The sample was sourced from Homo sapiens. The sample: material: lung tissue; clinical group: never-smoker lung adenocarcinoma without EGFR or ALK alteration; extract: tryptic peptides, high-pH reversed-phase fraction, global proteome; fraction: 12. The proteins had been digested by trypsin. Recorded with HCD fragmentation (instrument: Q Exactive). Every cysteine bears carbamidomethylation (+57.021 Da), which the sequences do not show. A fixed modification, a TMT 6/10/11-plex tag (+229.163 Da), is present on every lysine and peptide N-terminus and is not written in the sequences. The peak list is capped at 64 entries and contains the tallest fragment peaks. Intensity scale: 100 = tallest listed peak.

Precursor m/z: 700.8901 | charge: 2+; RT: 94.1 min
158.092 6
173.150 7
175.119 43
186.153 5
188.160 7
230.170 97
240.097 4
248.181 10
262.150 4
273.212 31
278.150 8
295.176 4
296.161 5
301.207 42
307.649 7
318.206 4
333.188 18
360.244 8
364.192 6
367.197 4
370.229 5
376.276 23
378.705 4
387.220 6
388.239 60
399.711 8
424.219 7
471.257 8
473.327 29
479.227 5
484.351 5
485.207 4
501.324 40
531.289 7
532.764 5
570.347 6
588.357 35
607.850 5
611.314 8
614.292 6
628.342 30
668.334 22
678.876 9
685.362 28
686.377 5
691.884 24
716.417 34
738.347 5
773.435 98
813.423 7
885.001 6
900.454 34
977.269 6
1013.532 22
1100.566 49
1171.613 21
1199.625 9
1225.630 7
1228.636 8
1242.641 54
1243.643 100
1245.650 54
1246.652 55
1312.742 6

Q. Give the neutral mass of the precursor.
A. 1399.766 Da, found by subtracting 1.00728 from the m/z and multiplying the difference by 2.

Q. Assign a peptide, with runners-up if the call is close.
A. ASISQGPPTASR (prob. 0.99)

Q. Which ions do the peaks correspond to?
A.
mz,ion
175.119,y1
262.150,y2
333.188,y3
531.289,y5
628.342,y6
685.362,y7
813.423,y8
900.454,y9
1013.532,y10
1100.566,y11
301.207,b1
388.239,b2
501.324,b3
588.357,b4
716.417,b5
773.435,b6
158.092,y1-NH3
611.314,y6-NH3
668.334,y7-NH3
370.229,b2-H2O
570.347,b4-H2O
273.212,a1
360.244,a2
473.327,a3
691.884,prec-H2O^2
278.150,PPT-H2O internal
296.161,PPT internal
367.197,PPTA internal
230.170,cleaved tag

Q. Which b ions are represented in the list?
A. b1, b2, b3, b4, b5 and b6.

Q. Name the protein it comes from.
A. Dedicator of cytokinesis protein 6 (DOCK6, Q96HP0), residues 1229 to 1240.

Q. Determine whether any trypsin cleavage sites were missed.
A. No missed cleavages.